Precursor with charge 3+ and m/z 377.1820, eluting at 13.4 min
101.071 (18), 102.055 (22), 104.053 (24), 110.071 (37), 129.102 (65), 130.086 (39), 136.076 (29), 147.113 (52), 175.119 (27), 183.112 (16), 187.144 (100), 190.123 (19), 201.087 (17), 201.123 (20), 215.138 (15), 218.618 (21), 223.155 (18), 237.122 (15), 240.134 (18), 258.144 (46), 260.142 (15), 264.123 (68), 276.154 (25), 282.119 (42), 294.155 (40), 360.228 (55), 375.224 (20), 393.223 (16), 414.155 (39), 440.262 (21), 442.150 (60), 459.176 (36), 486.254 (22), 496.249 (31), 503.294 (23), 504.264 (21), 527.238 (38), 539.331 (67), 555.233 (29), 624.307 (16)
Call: [+57.0215]-SHC[+57.0215]IAEVEK, 35% or SH[+57.0215]C[+57.0215]IAEVEK, 35%
The site of the modification is ambiguous.
Measured neutral mass: 1128.524 Da
Labelled peaks (best match):
  102.055 E immonium
  110.071 H immonium
  129.102 y1-H2O
  130.086 y1-NH3
  147.113 y1
  258.144 y2-H2O
  276.154 y2
  282.119 b2
  375.224 y3
  414.155 a3
  442.150 b3
  486.254 y4-H2O
  504.264 y4
  527.238 a4
  555.233 b4

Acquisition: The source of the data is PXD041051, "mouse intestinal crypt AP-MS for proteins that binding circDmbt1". Source species: Mus musculus. Conditions of this sample: material: intestinal crypt protein extract; treatment: circDmbt1 RNA probe pull-down; extract: biotin RNA probe pull-down eluate. Digest: trypsin. Acquired on Q Exactive with HCD.